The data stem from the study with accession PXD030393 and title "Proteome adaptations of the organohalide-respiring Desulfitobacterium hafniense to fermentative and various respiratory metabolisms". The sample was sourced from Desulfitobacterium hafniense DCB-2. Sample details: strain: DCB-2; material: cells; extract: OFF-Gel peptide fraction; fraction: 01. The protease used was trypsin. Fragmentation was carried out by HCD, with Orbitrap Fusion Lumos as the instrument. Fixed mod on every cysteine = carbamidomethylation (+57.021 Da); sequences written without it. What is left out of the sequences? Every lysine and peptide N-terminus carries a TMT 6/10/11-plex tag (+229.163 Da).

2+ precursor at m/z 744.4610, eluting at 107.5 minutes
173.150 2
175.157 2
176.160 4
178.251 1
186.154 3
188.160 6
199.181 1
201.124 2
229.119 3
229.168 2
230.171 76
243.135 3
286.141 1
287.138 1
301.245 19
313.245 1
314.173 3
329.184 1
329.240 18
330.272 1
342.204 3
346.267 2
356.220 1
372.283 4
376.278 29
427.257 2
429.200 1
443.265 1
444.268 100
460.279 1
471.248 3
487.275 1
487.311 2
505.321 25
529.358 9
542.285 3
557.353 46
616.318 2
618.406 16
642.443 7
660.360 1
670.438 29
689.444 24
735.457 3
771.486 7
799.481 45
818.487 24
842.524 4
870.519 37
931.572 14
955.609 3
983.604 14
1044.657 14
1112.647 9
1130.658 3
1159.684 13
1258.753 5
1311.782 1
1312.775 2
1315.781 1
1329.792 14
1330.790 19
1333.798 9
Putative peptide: VDLIEAIEK
Assignment confidence: almost certain, 99%
Close rivals: -
PTMs: only the fixed ones
Calculated monoisotopic mass: 1486.9012 Da
Precursor error: +4.2 ppm
Explained intensity: 86%
Backbone bonds with an ion: 8 of 8
Source protein: Sugar-phosphate isomerase, RpiB/LacA/LacB family (Dhaf_4828, B8FZ71)
Position in protein: 137-145
Stretches of unproven order: none
Labelled peaks: 376.28 [y1], 505.32 [y2], 618.41 [y3], 689.44 [y4], 818.49 [y5], 931.57 [y6], 1044.66 [y7], 1159.68 [y8], 329.24 [b1], 444.27 [b2], 557.35 [b3], 670.44 [b4], 799.48 [b5], 870.52 [b6], 983.60 [b7], 1112.65 [b8], 487.31 [y2-H2O], 301.25 [a1], 529.36 [a3], 642.44 [a4], 771.49 [a5], 842.52 [a6], 955.61 [a7], 735.46 [precursor-H2O++], 201.12 [internal-DL-CO], 229.12 [internal-DL], 243.14 [internal-IE], 314.17 [internal-IEA], 342.20 [internal-DLI], 356.22 [internal-LIE], 427.26 [internal-LIEA], 471.25 [internal-DLIE], 230.17 [tag ion]